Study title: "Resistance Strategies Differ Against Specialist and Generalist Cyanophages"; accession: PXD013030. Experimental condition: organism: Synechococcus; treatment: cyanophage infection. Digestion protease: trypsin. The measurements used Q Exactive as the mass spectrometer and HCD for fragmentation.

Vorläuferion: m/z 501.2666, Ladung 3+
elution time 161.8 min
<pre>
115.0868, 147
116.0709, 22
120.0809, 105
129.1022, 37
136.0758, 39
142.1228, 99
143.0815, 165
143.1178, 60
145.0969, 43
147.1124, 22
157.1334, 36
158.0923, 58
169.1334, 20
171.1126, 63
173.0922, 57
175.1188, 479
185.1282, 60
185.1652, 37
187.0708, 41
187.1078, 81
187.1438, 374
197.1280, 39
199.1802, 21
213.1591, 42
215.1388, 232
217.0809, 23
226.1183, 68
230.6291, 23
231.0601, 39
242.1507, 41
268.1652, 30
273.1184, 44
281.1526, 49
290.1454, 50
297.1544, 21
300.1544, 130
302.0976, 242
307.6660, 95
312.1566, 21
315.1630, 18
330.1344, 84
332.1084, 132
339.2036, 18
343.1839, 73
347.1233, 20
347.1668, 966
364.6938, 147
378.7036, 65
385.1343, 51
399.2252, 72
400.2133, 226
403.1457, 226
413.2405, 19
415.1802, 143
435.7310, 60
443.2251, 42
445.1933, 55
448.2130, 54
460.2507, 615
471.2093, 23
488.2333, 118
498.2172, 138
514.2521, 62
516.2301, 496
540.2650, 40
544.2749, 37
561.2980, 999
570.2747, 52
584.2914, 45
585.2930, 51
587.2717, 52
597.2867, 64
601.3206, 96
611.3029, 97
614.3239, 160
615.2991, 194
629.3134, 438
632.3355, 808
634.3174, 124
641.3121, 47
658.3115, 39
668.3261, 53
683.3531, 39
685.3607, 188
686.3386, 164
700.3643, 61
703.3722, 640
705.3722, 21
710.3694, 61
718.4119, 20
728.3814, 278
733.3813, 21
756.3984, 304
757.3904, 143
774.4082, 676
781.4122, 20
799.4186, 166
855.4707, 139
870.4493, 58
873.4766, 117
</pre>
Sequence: ITDDALVAAATLGDR
Match confidence: 0.99
PTMs: none; Formula: C63H108N18O24; Share of listed intensity explained: 81%; Bond coverage: 12 of 14; Order not fixed by the main ion series: I1-T2
Assignments:
115.09 → int. AA-28
143.08 → int. AA
143.12 → int. VA-28
145.10 → int. AT-28
157.13 → int. AL-28
158.09 → y(1)-17
171.11 → int. VA
173.09 → int. AT
175.12 → y(1)
185.13 → int. AL
185.17 → int. LV-28
187.07 → int. DA
187.14 → a(2)
197.13 → b(2)-18
213.16 → int. LV
215.14 → b(2)
217.08 → int. TD
230.63 → y(4)(2+)
231.06 → int. DD
242.15 → int. VAA
273.12 → y(2)-17
281.15 → y(5)(2+)
290.15 → y(2)
300.15 → int. DAL
302.10 → int. DDA
307.67 → y(6)-18(2+)
312.16 → b(3)-18
315.16 → int. AAAT
332.11 → int. TDD
343.18 → y(7)-18(2+)
347.17 → y(3)
378.70 → y(8)-18(2+)
399.23 → int. DALV
403.15 → int. TDDA
415.18 → int. DDAL
443.23 → y(4)-17
445.19 → b(4)
460.25 → y(4)
488.23 → a(5)
498.22 → b(5)-18
516.23 → b(5)
544.27 → y(5)-17
561.30 → y(5)
601.32 → a(6)
611.30 → b(6)-18
614.32 → y(6)-18
629.31 → b(6)
632.34 → y(6)
685.36 → y(7)-18
703.37 → y(7)
710.37 → b(7)-18
728.38 → b(7)
756.40 → y(8)-18
774.41 → y(8)
781.41 → b(8)-18
799.42 → b(8)
855.47 → y(9)-18
870.45 → b(9)
873.48 → y(9)